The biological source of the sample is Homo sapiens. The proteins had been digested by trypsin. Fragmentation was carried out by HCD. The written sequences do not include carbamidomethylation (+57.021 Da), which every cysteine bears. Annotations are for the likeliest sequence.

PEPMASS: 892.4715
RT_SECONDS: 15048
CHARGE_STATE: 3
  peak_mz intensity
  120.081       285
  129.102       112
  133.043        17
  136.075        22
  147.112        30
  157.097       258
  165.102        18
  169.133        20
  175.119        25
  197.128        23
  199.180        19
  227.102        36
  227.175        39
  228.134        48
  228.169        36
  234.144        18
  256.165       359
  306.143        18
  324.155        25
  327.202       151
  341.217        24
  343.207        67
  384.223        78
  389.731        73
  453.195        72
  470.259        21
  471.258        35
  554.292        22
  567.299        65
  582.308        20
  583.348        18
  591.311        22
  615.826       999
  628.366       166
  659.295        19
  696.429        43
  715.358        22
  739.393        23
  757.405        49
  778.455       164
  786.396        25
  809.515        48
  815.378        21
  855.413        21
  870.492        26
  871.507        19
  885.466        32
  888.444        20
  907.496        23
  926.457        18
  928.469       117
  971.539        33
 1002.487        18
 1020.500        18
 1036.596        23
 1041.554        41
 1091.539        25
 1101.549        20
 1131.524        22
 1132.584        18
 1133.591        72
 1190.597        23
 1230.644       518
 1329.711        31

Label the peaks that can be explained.
y(1) +R (175.119), y(3) +PA (343.207), y(7) (778.455), y(7)^2 (389.731), y(8) +E (907.496), y(10) +PE (1133.591), y(10)^2 (567.299), y(11) +P (1230.644), y(11)^2 (615.826), y(12) +V (1329.711), b(1) +(+43.01)-L (157.097), b(2) +V (256.165), b(3) +A (327.202), b(4) +G (384.223), b(5) +S (471.258), b(9) (928.469), b(10) +L (1041.554), b(6)-H2O (554.292), a(1) (129.102), a(2) (228.169), int(VP-CO) (169.133), int(VP) (197.128), int(LL-CO) (199.180), int(PE) (227.102), int(LL) (227.175), int(VAG) (228.134), int(SAF) (306.143), int(PPE) (324.155), int(PPEE) (453.195), int(DQLL) (470.259), imm F (120.081)

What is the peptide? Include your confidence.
{"(+43.01)-LVAGSTDQLLSAFVPPEEPPLQPAR": 0.99}